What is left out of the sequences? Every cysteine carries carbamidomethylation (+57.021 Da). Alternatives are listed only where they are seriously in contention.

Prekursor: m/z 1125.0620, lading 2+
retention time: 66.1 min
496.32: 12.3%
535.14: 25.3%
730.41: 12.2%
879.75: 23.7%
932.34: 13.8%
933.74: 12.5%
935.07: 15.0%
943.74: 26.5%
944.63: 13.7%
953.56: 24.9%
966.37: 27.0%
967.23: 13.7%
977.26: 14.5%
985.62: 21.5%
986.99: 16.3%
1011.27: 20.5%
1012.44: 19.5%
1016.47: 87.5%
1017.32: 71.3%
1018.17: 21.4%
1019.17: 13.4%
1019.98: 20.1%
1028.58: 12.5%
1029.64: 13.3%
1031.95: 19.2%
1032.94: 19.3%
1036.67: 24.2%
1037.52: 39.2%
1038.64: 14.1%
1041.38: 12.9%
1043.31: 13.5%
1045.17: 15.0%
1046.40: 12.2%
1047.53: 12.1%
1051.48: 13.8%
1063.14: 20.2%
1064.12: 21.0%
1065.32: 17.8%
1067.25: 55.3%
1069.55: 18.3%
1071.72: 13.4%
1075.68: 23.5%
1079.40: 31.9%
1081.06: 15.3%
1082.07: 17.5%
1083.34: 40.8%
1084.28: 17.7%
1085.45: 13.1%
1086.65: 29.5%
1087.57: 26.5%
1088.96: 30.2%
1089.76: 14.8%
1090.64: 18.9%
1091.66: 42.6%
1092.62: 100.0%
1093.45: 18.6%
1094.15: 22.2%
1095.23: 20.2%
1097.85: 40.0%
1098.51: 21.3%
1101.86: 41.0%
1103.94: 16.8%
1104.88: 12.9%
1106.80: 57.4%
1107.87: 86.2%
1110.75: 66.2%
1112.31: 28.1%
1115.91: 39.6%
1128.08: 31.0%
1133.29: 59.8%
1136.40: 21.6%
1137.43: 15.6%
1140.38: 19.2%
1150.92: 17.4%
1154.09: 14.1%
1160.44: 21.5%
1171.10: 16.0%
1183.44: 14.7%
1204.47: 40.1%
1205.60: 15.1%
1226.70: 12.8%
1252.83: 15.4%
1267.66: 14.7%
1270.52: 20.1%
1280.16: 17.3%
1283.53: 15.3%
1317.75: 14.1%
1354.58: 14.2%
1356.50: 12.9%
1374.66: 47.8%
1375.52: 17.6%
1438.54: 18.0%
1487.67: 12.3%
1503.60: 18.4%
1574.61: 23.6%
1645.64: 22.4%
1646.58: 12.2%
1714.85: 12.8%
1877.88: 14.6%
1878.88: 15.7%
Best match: TELFIAAEGIHTGQFVYCGK(+8)
ID confidence: 0.99
Close rivals: n/a
Mods: a heavy SILAC label on K20 | Chemical formula: C96[13C]6H153N23[15N]2O30S | Theoretical neutral mass: 2248.1078 Da | Error: +0.7 ppm | Share of listed intensity explained: 19% | Protein match: Large ribosomal subunit protein uL2 (RPL8, P62917) | Protein positions: 73-92 | Protein's organism: Homo sapiens | Neutral mass: 2248.109 Da | Order not fixed by the main ion series: T1-L3, F4-I5, G13-V16, C18-K20
Labelled peaks: y4 535.14 | y8 966.37 | y9 1067.25 | y10 1204.47 | y12 1374.66 | y13 1503.60 | y14 1574.61 | y15 1645.64 | y17^2+ 953.56 | b9 932.34 | b12 1283.53 | b16 1714.85 | b17 1877.88 | precursor-H2O^2+ 1115.91 | y8 M+1 967.23 | y10 M+1 1205.60 | y12 M+1 1375.52 | y15 M+1 1646.58 | b17 M+1 1878.88

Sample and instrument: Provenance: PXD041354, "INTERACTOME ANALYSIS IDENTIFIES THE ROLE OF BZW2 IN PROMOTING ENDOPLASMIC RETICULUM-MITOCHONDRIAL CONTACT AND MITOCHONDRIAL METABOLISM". The sample was sourced from Homo sapiens. Sample details: strain: HEK293; material: cells; genotype: stable BZW2 expression; extract: anti-FLAG immunoprecipitation. Proteolysis was carried out with trypsin. Note that the data were acquired on Orbitrap Fusion with CID fragmentation. Expect fragment mass errors of up to 0.5 m/z.